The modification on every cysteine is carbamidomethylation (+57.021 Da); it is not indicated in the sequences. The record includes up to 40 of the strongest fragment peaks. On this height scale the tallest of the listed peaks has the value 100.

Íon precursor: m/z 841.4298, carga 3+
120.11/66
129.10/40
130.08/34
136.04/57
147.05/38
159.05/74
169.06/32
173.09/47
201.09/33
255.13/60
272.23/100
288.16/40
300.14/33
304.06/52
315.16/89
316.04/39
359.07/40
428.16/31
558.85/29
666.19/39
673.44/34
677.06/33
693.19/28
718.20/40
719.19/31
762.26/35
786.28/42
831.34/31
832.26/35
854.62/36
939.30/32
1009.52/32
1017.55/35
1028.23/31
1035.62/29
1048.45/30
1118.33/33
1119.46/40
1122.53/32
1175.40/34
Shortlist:
  WLQEQEWGIMVLDEVHTIPAK, 0.99
Formula: C116H176N28O33S; Bonds covered: 8 of 20; Species: Drosophila melanogaster; Observed mass: 2521.268 Da
Peaks accounted for: y1 at 147.05, y3 at 315.16, y6 at 666.19, y9 at 1009.52, y10 at 1122.53, y12^2+ at 677.06, y14^2+ at 762.26, b2 at 300.14, y1-H2O at 129.10, y18-H2O^3+ at 693.19, a2 at 272.23, y4 or b3 at 428.16, y18^2+ or b17^2+ at 1048.45, immonium W at 159.05

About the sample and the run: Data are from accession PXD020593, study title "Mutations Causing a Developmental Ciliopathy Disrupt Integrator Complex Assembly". The study covers Drosophila melanogaster and Homo sapiens. Proteins were digested with trypsin. These spectra were measured on Orbitrap Fusion. Low-resolution MS/MS; allow 0.5 m/z on fragment masses.